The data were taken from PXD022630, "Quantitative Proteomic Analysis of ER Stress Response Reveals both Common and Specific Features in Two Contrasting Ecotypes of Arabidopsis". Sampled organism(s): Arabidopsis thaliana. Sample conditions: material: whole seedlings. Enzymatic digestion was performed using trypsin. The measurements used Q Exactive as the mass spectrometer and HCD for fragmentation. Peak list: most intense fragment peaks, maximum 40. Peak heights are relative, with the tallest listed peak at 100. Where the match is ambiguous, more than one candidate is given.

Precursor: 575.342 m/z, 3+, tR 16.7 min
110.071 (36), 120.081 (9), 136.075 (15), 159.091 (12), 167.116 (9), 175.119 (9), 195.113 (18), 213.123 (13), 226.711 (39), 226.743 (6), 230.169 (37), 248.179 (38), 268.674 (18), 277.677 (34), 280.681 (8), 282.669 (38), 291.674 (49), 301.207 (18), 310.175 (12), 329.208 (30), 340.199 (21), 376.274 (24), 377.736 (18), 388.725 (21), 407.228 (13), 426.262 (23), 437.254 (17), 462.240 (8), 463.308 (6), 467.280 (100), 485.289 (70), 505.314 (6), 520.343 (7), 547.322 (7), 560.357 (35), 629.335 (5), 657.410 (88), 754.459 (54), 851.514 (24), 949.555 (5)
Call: (tmt)-APSPPPPPPPPSK(tmt)
Reliability: confident
Bond coverage: 8 of 12
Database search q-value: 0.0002
From protein: dihydrolipoyllysine-residue succinyltransferase (AXX17_At5g54170, A0A178UHF6)
Residues: 211-223
Protein's organism: Arabidopsis thaliana
Order not fixed by the main ion series: P2-S3
Peak labels:
mz,ion
467.28,b3-H2O+
657.41,y4+
485.29,b3+
754.46,y5+
230.17,whole tag
560.36,y3+
329.21,y4++
851.51,y6+
376.27,y1+
426.26,y6++
301.21,b1+
377.74,y5++
195.11,internal PP
167.12,internal PP-CO
280.68,y3++
463.31,y2+